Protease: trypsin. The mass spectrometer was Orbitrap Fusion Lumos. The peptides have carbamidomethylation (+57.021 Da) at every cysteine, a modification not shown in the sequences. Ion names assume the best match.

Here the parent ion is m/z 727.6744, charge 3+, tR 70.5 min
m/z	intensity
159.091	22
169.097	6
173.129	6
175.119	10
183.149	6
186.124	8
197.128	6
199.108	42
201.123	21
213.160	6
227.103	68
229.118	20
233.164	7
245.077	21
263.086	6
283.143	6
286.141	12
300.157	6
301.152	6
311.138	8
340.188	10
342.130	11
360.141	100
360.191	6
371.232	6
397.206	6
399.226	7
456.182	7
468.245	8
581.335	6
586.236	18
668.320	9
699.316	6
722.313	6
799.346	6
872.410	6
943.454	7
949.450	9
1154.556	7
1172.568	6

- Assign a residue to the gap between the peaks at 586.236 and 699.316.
  Taking the difference yields 113.080, in agreement with leucine or isoleucine (L/I), residue mass 113.084.

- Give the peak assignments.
  m/z 263.086: y2 +ED
m/z 360.141: y3 +P
m/z 586.236: y5 +PE
m/z 699.316: y6 +L
m/z 229.118: b2 +VE
m/z 286.141: b3 +G
m/z 399.226: b4 +I
m/z 872.410: b8
m/z 943.454: b9 +A
m/z 1172.568: b11 +TQ
m/z 245.077: y2-H2O
m/z 342.130: y3-H2O
m/z 668.320: b7-H2O
m/z 1154.556: b11-H2O
m/z 201.123: a2
m/z 371.232: a4
m/z 199.108: int(PE-CO)
m/z 227.103: int(PE)
m/z 283.143: int(YF-CO)
m/z 300.157: int(EGI)
m/z 301.152: int(ATQ)
m/z 311.138: int(YF)
m/z 340.188: int(LPE)
m/z 159.091: imm(W)

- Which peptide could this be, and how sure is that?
  1. VEGIEGTWATQYFLPEPED: 99%

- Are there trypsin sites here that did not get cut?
  No.